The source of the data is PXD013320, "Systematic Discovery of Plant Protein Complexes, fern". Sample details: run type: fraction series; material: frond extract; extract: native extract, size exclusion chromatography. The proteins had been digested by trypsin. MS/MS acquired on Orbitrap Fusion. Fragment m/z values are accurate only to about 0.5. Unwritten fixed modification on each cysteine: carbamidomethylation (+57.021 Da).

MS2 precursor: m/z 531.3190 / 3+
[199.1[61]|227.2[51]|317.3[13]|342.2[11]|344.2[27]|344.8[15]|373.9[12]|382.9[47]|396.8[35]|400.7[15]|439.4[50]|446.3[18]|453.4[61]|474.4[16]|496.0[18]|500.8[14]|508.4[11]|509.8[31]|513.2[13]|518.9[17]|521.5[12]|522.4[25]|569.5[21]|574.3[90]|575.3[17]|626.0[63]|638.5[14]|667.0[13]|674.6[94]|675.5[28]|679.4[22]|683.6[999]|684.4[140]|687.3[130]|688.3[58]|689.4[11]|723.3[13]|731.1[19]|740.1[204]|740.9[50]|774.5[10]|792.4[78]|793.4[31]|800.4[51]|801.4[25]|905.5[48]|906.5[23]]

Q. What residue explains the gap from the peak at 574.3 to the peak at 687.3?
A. The gap is 113.0, which matches leucine or isoleucine (L/I), residue mass 113.1.

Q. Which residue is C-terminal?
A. K = lysine.

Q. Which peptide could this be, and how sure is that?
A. LLDIHSLILQEGIK
Confidence in the match: 99%

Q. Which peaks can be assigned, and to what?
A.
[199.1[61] [a2]|227.2[51] [b2]|317.3[13] [?]|342.2[11] [?]|344.2[27] [y6++]|344.8[15] [?]|373.9[12] [?]|382.9[47] [?]|396.8[35] [b7++]|400.7[15] [?]|439.4[50] [?]|446.3[18] [?]|453.4[61] [b8++]|474.4[16] [?]|496.0[18] [?]|500.8[14] [?]|508.4[11] [?]|509.8[31] [b9++]|513.2[13] [?]|518.9[17] [?]|521.5[12] [?]|522.4[25] [?]|569.5[21] [y10++]|574.3[90] [y5]|575.3[17] [y5 13C]|626.0[63] [y11++]|638.5[14] [?]|667.0[13] [?]|674.6[94] [y12-H2O++]|675.5[28] [?]|679.4[22] [b6]|683.6[999] [y12++]|684.4[140] [?]|687.3[130] [y6]|688.3[58] [y6 13C]|689.4[11] [?]|723.3[13] [?]|731.1[19] [?]|740.1[204] [y13++]|740.9[50] [?]|774.5[10] [?]|792.4[78] [b7]|793.4[31] [b7 13C]|800.4[51] [y7]|801.4[25] [y7 13C]|905.5[48] [b8]|906.5[23] [b8 13C]]

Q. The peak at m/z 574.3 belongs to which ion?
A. The signal at m/z 574.3 corresponds to y5, namely the last 5 residues (QEGIK), charge 1+.

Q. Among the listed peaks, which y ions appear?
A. y5, y6, y7, y10, y11, y12 and y13.